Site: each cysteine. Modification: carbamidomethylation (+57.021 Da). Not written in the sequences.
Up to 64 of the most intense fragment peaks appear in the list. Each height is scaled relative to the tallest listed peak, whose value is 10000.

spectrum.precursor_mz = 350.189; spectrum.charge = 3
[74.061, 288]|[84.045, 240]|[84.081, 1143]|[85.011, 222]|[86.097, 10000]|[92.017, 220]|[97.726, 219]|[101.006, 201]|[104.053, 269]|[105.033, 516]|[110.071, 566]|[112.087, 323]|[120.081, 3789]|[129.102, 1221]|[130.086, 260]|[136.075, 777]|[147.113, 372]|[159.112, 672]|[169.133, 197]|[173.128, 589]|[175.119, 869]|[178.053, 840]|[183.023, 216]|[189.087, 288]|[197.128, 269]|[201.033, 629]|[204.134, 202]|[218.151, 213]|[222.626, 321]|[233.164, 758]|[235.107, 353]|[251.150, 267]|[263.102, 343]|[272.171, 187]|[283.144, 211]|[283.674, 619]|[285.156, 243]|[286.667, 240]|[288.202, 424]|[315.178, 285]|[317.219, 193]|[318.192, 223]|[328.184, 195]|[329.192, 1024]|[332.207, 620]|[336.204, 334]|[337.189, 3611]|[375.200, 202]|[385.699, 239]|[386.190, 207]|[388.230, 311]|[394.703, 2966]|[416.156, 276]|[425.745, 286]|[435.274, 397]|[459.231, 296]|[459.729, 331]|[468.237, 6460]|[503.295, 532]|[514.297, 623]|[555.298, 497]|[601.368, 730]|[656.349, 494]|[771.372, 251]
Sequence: IFDTSRPGR
Probability correct: 0.99
PTMs: none; Formula: C45H73N15O14; Calculated monoisotopic mass: 1047.5461 Da; Share of listed intensity explained: 65%; Cleavages seen: 6 of 8; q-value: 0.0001; Protein: Telomerase Cajal body protein 1 homolog (WDR79, Q6NL34); Position in protein: 318-326; Taxon: Drosophila melanogaster; Precursor neutral mass: 1047.545 Da; Stretches of unproven order: S5-R6, P7-G8
Assignments: y1 at 175.119, y3 at 329.192, y5(2+) at 286.667, y6(2+) at 337.189, y7(2+) at 394.703, y8(2+) at 468.237, y5-17 at 555.298, y6-17 at 656.349, y6-18(2+) at 328.184, y7-17 at 771.372, y7-18(2+) at 385.699, y7-17(2+) at 386.190, a2 at 233.164, internal TS at 189.087, internal FD-28 at 235.107, internal FD at 263.102, Imm-T at 74.061, Imm-L/I at 86.097, Imm-R-17 at 112.087, Imm-F at 120.081

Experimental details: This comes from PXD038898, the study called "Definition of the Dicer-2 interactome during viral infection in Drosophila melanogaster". In terms of species, the sample is from Drosophila melanogaster. Experimental condition: material: whole adult flies; extract: anti-GFP immunoprecipitate. The proteins underwent trypsin digestion. Analysis was carried out on Q Exactive.